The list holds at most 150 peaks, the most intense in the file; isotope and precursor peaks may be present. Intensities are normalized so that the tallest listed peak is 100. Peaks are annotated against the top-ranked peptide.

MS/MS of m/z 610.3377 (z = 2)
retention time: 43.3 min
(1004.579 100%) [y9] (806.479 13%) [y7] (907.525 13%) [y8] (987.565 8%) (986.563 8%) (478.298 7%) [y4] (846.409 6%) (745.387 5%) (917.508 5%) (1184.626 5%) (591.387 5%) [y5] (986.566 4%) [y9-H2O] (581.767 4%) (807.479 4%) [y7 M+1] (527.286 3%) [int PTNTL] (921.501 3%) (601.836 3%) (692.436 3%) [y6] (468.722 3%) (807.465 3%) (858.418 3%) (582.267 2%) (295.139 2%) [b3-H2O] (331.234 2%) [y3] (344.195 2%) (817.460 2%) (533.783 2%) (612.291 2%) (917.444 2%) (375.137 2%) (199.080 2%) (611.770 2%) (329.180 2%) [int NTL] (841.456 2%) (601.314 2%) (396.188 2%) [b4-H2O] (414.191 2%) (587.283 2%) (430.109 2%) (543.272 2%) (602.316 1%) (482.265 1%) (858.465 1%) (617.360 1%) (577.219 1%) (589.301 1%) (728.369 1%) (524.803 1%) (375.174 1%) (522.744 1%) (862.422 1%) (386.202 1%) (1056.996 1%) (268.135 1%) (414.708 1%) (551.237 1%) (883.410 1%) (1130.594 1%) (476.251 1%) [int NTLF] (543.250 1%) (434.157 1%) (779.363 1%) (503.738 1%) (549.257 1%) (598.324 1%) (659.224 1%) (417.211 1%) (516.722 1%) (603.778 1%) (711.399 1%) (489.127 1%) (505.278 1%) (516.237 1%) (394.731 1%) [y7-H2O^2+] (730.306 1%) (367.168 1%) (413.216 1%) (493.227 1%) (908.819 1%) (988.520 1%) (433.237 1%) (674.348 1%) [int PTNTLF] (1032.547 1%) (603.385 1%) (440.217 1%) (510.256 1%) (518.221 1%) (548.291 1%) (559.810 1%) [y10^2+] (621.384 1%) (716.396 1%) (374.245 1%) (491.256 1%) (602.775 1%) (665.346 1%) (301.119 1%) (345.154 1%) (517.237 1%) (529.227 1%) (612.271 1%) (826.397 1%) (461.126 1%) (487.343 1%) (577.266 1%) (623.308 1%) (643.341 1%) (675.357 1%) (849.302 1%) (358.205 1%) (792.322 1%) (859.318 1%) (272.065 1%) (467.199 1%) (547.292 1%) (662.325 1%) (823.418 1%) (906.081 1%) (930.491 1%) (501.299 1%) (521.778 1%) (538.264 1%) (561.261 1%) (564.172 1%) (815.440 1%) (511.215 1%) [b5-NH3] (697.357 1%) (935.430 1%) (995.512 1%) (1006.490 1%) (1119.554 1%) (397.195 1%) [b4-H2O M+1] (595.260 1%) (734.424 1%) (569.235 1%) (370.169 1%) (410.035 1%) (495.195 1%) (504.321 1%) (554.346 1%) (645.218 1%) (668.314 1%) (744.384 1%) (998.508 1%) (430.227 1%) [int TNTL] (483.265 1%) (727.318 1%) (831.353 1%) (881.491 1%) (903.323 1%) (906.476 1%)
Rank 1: TNPTNTLFAIK, almost certain
Chemical formula: C55H90N14O17 | Precursor error: +0.0 ppm | Matched intensity: 47% | From protein: Chaperone protein DnaK (dnaK, P20442) | Protein positions: 60-70 | Order taken from the database: A9-K11

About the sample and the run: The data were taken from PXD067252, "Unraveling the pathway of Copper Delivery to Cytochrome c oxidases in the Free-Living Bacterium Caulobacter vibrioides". The sample derives from Caulobacter vibrioides NA1000. Proteolysis was carried out with trypsin. Spectra from timsTOF Pro.